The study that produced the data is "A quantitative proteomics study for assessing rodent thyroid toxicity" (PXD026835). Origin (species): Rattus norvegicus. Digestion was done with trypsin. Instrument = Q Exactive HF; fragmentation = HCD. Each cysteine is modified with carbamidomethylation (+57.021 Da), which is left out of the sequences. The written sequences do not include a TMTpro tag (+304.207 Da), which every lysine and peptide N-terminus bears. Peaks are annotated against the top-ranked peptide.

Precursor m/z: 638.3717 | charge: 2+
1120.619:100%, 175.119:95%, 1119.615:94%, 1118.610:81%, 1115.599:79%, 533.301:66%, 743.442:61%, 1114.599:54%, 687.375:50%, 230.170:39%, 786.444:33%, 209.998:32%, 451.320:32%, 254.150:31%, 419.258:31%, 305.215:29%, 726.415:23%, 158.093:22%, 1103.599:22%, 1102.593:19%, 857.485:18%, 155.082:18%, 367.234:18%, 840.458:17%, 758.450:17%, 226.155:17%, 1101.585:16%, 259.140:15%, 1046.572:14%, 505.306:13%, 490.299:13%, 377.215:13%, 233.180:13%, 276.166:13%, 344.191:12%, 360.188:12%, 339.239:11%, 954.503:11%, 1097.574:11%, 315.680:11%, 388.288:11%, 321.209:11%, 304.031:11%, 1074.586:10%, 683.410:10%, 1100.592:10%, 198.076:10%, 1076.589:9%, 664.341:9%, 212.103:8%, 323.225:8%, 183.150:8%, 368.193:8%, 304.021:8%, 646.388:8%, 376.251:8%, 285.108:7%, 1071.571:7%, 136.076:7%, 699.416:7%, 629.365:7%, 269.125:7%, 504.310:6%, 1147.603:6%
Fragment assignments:
158.093  y1-NH3
175.119  y1
254.150  int(PGV)
259.140  y2-NH3
269.125  int(NPG)
276.166  y2
305.215  cleaved tag
360.188  y3-NH3
367.234  int(PGVL)
368.193  int(NPGV)
377.215  y3
419.258  b1
490.299  y4
505.306  a2
533.301  b2
629.365  parent-H2O++
646.388  y6
687.375  b4
726.415  y7-NH3
743.442  y7
758.450  a5
786.444  b5
840.458  y8-NH3
857.485  y8
Top candidate: NNPGVLTTR (0.99)
Molecular formula: C48[13C]7H95N15[15N]2O17 | Precursor error: +1.7 ppm | Intensity explained: 42% | Cleavages seen: 8 of 8 | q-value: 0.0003 | Neutral mass: 1274.729 Da | Order not shown by the fragments: none